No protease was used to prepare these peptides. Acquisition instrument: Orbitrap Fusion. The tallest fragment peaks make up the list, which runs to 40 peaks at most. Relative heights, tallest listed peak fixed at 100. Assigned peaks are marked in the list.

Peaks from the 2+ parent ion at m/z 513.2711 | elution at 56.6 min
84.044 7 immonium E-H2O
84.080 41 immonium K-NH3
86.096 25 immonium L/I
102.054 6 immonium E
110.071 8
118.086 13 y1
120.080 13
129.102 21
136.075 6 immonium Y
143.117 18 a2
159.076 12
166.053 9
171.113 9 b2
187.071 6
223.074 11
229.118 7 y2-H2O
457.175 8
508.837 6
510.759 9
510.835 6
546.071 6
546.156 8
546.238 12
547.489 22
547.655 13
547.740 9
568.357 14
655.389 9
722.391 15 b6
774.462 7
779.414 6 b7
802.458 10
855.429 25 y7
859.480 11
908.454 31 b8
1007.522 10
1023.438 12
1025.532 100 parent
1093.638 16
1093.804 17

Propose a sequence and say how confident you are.
GLM[Oxidation]KYIGEV 0.99
Likely co-fragmented peptide: RLQGISFGM[Oxidation], charge 2, m/z 512.77; its peaks: y1 166.053, y2 223.074, y4 457.175, b5 568.357, b6 655.389, b7 802.458, b8 859.480